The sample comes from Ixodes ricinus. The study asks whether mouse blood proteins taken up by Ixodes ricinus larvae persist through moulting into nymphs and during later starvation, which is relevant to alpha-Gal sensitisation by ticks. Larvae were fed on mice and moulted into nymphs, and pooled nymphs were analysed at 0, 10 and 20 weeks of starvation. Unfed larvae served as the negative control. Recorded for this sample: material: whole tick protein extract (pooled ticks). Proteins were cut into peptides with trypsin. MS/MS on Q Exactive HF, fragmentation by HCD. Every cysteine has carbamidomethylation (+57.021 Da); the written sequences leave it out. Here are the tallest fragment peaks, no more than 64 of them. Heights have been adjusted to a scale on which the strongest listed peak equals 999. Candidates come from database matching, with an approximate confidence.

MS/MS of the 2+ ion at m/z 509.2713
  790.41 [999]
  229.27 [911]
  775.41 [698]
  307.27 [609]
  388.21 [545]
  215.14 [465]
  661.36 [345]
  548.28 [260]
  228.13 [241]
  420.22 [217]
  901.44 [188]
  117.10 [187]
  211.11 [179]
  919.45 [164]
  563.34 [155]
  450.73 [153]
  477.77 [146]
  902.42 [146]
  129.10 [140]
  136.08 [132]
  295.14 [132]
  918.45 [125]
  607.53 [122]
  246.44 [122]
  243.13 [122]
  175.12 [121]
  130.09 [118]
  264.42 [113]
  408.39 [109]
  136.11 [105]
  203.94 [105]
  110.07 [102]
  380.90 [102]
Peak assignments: y1+ +R 175.12, y4+ +TSG 420.22, y5+ +Q 548.28, y6+ +L 661.36, y7+ +E 790.41, y8+ +Q 918.45, b2+ +VQ 228.13, y8-NH3+ 901.44, y8-H2O++ 450.73, b2-NH3+ 211.11
Top hit: VQELQTSGR
Match probability: 99%
Chemical formula: C41H72N14O16
Theoretical neutral mass: 1016.5251 Da
Share of listed intensity explained: 34%
Bonds covered: 6 of 8
Stretches of unproven order: T6-G8